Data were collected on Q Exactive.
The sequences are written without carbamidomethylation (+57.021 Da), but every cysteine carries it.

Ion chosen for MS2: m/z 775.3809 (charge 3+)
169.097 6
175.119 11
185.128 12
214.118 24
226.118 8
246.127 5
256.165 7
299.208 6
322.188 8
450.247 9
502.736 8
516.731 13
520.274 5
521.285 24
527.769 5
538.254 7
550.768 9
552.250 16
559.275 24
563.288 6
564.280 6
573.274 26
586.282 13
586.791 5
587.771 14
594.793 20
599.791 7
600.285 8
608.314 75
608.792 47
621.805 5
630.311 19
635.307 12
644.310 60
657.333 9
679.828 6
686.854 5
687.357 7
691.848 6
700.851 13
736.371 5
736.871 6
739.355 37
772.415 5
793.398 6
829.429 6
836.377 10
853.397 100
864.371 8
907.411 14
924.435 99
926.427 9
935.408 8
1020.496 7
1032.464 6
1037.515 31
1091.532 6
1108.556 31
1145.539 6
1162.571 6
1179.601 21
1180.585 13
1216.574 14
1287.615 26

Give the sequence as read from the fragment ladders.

The neutral mass is 2323.121 Da for the 3+ precursor at m/z 775.3809.

The y-ion series, read from the C-terminus, with a start of 19.018 (water plus a proton):
y1 175.119: +156.101 = R
y2 322.188: +147.069 = F
y3 450.247: +128.059 = Q
y4 521.285: +71.038 = A
y5 608.314: +87.029 = S
y6 739.355: +131.041 = M
y7 853.397: +114.042 = N
y8 924.435: +71.038 = A
y9 1037.515: +113.080 = L/I
y10 1108.556: +71.041 = A
y11 1179.601: +71.045 = A
What is left from the last y ion to MH+: 1144.53 = a gap (residues unknown)

b-ion ladder, read starting at the N-terminus, from a single proton (1.007):
b? 520.274: +519.267 = a gap (residues unknown)
b? 657.333: +137.059 = H
b? 1032.464: +375.131 = a gap (residues unknown)
b? 1145.539: +113.075 = L/I
b? 1216.574: +71.035 = A
b? 1287.615: +71.041 = A

These singly charged ions give only part of the sequence: [519.267]H[375.131]LAALANMSAQFR. L is written for L/I.

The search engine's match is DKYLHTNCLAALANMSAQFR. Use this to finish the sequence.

DKYL accounts for the 519.267 gap (calc. 519.269).
TNC[+57.0215] accounts for the 375.131 gap (calc. 375.121).
Its calculated mass is 2323.120 Da, and the precursor gives 2323.121.

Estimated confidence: 0.99
Marked peaks: y7 853.40, y8 924.44, y5 608.31, b11^2 644.31, b10^2 608.79, y6 739.36, y10 1108.56, y9 1037.52, b11 1287.62, b9^2 573.27, y4 521.29, y11 1179.60, y8-NH3 907.41, b10 1216.57, b12^2 700.85, b8^2 516.73, y11 isotope 1180.59, internal LA 185.13, b11-H2O^2 635.31, y1 175.12, y7-NH3 836.38, b5 657.33, y3 450.25, b2-H2O 226.12, y2 322.19, b10-NH3^2 600.29, internal LAA 256.17, y9-NH3 1020.50, b10-H2O^2 599.79, y10-NH3 1091.53, y11-NH3 1162.57, b8 1032.46, b9 1145.54, b12-H2O^2 691.85, b13^2 isotope 736.87, b14^2 793.40, b13^2 736.37, b4 520.27